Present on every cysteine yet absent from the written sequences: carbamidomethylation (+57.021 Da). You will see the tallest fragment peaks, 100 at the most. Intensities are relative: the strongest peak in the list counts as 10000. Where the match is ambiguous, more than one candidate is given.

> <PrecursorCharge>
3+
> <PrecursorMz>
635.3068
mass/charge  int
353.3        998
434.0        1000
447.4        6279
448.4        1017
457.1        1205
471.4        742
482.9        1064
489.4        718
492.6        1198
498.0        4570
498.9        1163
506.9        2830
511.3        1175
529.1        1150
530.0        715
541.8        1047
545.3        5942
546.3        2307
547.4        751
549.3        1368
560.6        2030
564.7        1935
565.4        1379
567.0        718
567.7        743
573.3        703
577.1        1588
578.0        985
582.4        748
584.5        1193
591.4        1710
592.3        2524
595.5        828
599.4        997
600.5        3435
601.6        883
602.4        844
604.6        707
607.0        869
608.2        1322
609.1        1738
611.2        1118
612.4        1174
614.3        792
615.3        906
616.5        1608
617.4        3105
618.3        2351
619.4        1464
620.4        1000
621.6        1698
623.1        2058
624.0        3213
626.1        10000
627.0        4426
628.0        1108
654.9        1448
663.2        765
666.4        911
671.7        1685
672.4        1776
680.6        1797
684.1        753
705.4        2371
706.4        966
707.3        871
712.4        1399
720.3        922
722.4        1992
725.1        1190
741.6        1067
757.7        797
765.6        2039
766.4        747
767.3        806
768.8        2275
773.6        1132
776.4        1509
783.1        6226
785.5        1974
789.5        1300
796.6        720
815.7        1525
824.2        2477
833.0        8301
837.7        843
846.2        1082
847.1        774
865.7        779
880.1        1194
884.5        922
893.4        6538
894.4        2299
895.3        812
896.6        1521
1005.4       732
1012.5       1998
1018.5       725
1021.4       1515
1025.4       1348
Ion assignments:
* 545.3 = y4
* 546.3 = y4 isotope
* 560.6 = y9++
* 600.5 = b11++
* 672.4 = b6
* 680.6 = b12++
* 705.4 = y5
* 706.4 = y5 isotope
* 776.4 = y6
* 785.5 = b7 or b14++
* 865.7 = b15++
* 1005.4 = y8
Ranking:
* VLKSDELNNDACPICR (prob. 99%)
Modifications: only the fixed ones
Molecular formula: C77H130N24O28S2
Theoretical neutral mass: 1902.8928 Da
Precursor error: +3.0 ppm
Share of listed intensity explained: 15%
Residues whose order the peaks leave open: V1-E6, N9-D10, P13-C15

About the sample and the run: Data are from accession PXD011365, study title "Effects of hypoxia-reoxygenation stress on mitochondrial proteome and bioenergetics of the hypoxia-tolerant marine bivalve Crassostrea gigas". The sample under study is from Magallana gigas. The sample: material: gill mitochondria; extract: phosphoprotein-enriched mitochondrial proteins. Protease for the digest: trypsin. Expect fragment mass errors of up to 0.5 m/z.